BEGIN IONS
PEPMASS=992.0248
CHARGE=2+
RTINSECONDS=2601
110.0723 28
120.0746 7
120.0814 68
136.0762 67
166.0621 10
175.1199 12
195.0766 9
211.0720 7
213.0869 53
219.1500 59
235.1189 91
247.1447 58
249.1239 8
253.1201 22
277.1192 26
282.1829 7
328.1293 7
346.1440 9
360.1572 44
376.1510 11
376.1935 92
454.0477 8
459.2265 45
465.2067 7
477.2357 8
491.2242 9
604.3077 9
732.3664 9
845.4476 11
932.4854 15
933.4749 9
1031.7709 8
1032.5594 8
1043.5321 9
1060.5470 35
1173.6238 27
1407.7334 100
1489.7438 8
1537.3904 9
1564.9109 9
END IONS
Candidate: VFETVPHLQSLQLDSNR (confidence 0.99)
Molecular formula: C87H139N25O28
Monoisotopic mass: 1982.0221 Da
Explained intensity: 69%
Protein match: Leucine-rich repeat transmembrane neuronal protein 1 (LRRTM1, Q86UE6)
Species: Homo sapiens
Precursor neutral mass: 1982.035 Da
Order not fixed by the main ion series: V1-F2, P6-H7, D14-N16
Peaks accounted for:
  175.1199 y1
  491.2242 y4
  604.3077 y5
  732.3664 y6
  845.4476 y7
  932.4854 y8
  1060.5470 y9
  1173.6238 y10
  1407.7334 y12
  247.1447 b2
  376.1935 b3
  477.2357 b4
  933.4749 y16-H2O(2+)
  459.2265 b4-H2O
  219.1500 a2
  235.1189 PH internal
  249.1239 FE-CO internal
  277.1192 FE internal
  110.0723 Imm-H
  120.0814 Imm-F

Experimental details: The sample under study is from Homo sapiens. Acquired with HCD fragmentation.